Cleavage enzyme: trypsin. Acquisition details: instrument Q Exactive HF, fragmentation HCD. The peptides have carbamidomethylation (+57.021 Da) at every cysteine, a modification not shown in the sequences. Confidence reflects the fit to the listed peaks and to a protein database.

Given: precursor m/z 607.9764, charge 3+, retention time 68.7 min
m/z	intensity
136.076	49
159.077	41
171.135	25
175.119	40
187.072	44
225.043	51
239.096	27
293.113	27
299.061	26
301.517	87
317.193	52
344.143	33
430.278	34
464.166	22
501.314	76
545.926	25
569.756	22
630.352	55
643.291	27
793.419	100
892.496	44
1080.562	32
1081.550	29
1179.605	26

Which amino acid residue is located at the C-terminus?
R, that is, arginine.

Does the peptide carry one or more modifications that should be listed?
Modifications to report: none.

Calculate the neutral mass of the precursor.
The calculation (m/z − 1.00728) × 3 returns 1820.907 Da.

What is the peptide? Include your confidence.
  DADDLLVGMVYEAIAAR, 0.99

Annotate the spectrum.
y(7) 793.419, y(5) 501.314, y(6) 630.352, y(3) 317.193, immonium Y 136.076, b(2) 187.072, y(8) 892.496, a(2) 159.077, y(1) 175.119, y(4) 430.278, int. DDL 344.143, y(10) 1080.562, b(6) 643.291, int. YE 293.113, y(11) 1179.605

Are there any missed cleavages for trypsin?
Missed cleavages: none.

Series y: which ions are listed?
y1, y3, y4, y5, y6, y7, y8, y10 and y11.